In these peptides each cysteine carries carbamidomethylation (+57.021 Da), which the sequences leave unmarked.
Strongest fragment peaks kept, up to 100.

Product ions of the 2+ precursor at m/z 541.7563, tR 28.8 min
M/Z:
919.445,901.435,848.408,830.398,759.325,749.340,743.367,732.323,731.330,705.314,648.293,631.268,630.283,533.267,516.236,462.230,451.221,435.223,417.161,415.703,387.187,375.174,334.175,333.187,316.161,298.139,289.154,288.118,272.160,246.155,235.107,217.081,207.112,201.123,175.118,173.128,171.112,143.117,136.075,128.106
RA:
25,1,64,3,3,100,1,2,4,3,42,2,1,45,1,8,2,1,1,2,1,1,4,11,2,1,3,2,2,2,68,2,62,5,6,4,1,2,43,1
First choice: YAVTDAESAR
Assignment confidence: very high, 99%
Mods: none | Formula: C45H71N13O18 | Explained intensity: 98% | Backbone bonds with an ion: 9 of 9 | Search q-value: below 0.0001 | Precursor neutral mass: 1081.498 Da
Peaks accounted for:
| m/z | ion |
|---|---|
| 175.118 | y1 |
| 246.155 | y2 |
| 333.187 | y3 |
| 462.230 | y4 |
| 533.267 | y5 |
| 648.293 | y6 |
| 749.340 | y7 |
| 375.174 | y7 2+ |
| 848.408 | y8 |
| 919.445 | y9 |
| 235.107 | b2 |
| 334.175 | b3 |
| 435.223 | b4 |
| 516.236 | y5-NH3 |
| 630.283 | y6-H2O |
| 631.268 | y6-NH3 |
| 731.330 | y7-H2O |
| 830.398 | y8-H2O |
| 415.703 | y8-H2O 2+ |
| 901.435 | y9-H2O |
| 451.221 | y9-H2O 2+ |
| 316.161 | b3-H2O |
| 732.323 | b7-H2O |
| 207.112 | a2 |
| 143.117 | int(AV-CO) |
| 171.112 | int(AV) |
| 173.128 | int(VT-CO) |
| 201.123 | int(VT) |
| 217.081 | int(TD) |
| 272.160 | int(AVT) |
| 288.118 | int(TDA) |
| 387.187 | int(AVTD) |
| 417.161 | int(TDAE) |
| 136.075 | imm(Y) |

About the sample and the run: Proteins were proteolysed with trypsin. The peptide ions were fragmented by HCD; the mass spectrometer was Orbitrap Fusion Lumos.